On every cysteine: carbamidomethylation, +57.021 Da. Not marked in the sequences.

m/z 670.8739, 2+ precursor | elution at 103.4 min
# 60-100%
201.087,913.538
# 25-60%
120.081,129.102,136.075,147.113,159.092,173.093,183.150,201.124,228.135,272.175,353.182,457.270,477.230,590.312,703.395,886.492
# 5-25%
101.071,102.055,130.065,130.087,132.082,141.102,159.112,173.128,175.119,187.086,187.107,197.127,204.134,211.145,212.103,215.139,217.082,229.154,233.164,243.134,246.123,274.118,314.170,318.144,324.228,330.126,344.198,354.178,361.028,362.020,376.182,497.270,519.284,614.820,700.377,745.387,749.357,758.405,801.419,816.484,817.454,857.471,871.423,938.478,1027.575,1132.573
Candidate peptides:
1) AEINPLILTGDGK - 0.99
Modified residues: none; Backbone bonds with an ion: 10 of 12; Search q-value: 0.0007; Precursor neutral mass: 1339.733 Da; Stretches of unproven order: A1-E2, G10-D11
Fragment matches:
913.538 y9
201.087 b2
173.093 a2
590.312 y6
703.395 y7
457.270 y9^2+
147.113 y1
477.230 y5
129.102 y1-H2O
314.170 b3
1027.575 y10
376.182 y4
102.055 imm. E
204.134 y2
816.484 y8
130.087 y1-NH3
324.228 internal-PLI
187.107 y2-NH3

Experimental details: Proteins were cut into peptides with trypsin. Recorded with HCD fragmentation (instrument: Q Exactive HF).